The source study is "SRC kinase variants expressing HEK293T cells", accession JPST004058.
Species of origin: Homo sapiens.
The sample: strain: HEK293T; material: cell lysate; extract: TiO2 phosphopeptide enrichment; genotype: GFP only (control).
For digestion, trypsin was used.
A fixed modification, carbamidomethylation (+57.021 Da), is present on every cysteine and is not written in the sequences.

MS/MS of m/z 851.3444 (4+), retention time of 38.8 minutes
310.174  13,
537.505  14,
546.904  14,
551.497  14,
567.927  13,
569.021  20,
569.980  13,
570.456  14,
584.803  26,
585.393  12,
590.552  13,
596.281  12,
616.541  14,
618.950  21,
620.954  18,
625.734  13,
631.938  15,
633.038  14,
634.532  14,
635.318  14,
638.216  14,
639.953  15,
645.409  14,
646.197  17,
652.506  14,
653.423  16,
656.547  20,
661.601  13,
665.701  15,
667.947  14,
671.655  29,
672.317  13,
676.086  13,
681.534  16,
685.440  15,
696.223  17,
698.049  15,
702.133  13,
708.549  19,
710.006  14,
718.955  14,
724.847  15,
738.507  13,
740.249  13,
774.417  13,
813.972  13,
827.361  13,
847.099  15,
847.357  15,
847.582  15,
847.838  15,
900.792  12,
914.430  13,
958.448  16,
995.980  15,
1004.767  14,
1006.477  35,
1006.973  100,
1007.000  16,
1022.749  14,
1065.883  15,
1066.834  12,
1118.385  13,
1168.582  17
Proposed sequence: CDDS[Phospho]PRT[Phospho]PSNTPSAEADWSPGLELHPDYK - doubtful, 20% / CDDS[Phospho]PRTPSNT[Phospho]PSAEADWSPGLELHPDYK - doubtful, 15% / CDDS[Phospho]PRTPS[Phospho]NTPSAEADWSPGLELHPDYK - doubtful, 10% / CDDSPRT[Phospho]PSNT[Phospho]PSAEADWSPGLELHPDYK - doubtful, 5%
Precursor neutral mass: 3401.348 Da
Annotated peaks, assuming the first:
1006.477: y18 2+
584.803: y10 2+
1168.582: y10
696.223: b11 2+
847.357: precursor-NH3 4+ isotope
847.099: precursor-NH3 4+
1004.767: y26 3+
310.174: y2
914.430: y16 2+